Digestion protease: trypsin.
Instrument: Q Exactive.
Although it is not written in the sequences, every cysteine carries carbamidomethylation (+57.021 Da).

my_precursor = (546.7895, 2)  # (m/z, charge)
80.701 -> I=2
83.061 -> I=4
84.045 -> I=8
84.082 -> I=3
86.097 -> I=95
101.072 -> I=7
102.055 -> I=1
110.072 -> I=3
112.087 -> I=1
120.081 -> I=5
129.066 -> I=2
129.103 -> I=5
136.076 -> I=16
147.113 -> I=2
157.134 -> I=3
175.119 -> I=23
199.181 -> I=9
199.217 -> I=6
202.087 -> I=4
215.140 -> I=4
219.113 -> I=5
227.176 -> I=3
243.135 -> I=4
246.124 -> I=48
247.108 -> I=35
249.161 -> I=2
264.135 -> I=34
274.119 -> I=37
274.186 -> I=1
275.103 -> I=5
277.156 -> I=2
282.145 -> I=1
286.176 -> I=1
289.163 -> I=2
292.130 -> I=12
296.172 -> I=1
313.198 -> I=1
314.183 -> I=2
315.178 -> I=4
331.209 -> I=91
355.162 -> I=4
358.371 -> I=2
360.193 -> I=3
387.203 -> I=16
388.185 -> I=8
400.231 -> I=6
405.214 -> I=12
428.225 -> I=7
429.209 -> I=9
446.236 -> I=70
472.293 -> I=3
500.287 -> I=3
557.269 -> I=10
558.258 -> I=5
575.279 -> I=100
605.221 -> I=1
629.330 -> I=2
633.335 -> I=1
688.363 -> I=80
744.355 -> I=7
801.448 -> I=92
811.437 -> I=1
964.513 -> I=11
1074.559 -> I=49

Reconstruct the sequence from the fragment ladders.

The neutral mass calculated from the precursor m/z 546.7895 and charge 2+ is 1091.564 Da.

y series (read from the C-terminus; start 19.018, water plus a proton):
y1 175.119: +156.101 = R
y2 274.186: +99.067 = V
y3 331.209: +57.023 = G
y4 446.236: +115.027 = perhaps D
y5 575.279: +129.043 = E
y6 688.363: +113.084 = L/I
y7 801.448: +113.085 = L/I
y8 964.513: +163.065 = Y
Going from the last y ion to the whole peptide (MH+): 128.06 = Q

Series: b; read from: N-terminus; start: a proton (1.007):
b2 292.130: +291.123 = tentatively Q + Y, order unknown
b3 405.214: +113.084 = L/I

Combined: QYLLE<115.027>GVR. These steps give only the mass of each gap. Each L may be isoleucine.

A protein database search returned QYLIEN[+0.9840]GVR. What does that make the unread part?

115.027 Da is N[+0.9840], whose residues add up to 115.027.
The whole peptide comes to 1091.561 Da, against 1091.564 measured.

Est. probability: 0.99
Peak assignments: 84.045 -> imm. E-H2O | 86.097 -> imm. L/I | 101.072 -> a1 | 102.055 -> imm. E | 112.087 -> imm. R-NH3 | 136.076 -> imm. Y | 175.119 -> y1 | 199.181 -> internal-LI-CO | 215.140 -> internal-IE-CO | 227.176 -> internal-LI | 243.135 -> internal-IE | 249.161 -> internal-YL-CO | 264.135 -> a2 | 274.119 -> b2-H2O | 274.186 -> y2 | 275.103 -> b2-NH3 | 277.156 -> internal-YL | 292.130 -> b2 | 313.198 -> y3-H2O | 314.183 -> y3-NH3 | 331.209 -> y3 | 387.203 -> b3-H2O | 388.185 -> b3-NH3 | 405.214 -> b3 | 428.225 -> y4-H2O | 429.209 -> y4-NH3 | 446.236 -> y4 | 500.287 -> b4-H2O | 557.269 -> y5-H2O | 558.258 -> y5-NH3 | 575.279 -> y5 | 629.330 -> b5-H2O | 688.363 -> y6 | 744.355 -> b6-H2O | 801.448 -> y7 | 964.513 -> y8